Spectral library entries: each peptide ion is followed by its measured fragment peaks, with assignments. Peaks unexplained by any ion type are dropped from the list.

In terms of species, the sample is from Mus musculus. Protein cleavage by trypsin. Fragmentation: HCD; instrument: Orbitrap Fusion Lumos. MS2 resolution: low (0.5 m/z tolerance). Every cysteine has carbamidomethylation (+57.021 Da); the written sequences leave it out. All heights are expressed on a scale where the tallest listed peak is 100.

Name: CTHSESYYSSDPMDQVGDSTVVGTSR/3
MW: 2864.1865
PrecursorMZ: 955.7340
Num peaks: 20
136.10 15 imm Y
363.09 12 y3
420.18 39 y4
519.25 28 y5
587.17 16 a5
615.24 25 b5
618.37 24 y6
659.13 12 b11++
702.35 16 b6 or y7-NH3
775.05 36 y15++
806.49 44 y8
847.27 21 b7-H2O
848.31 11 b7-H2O iso1
865.40 43 b7
894.71 20 b15++
921.42 17 y9
978.45 100 y10
979.50 37 y10 iso1
1077.52 13 y11
1317.55 11 b11
Confidence: 99%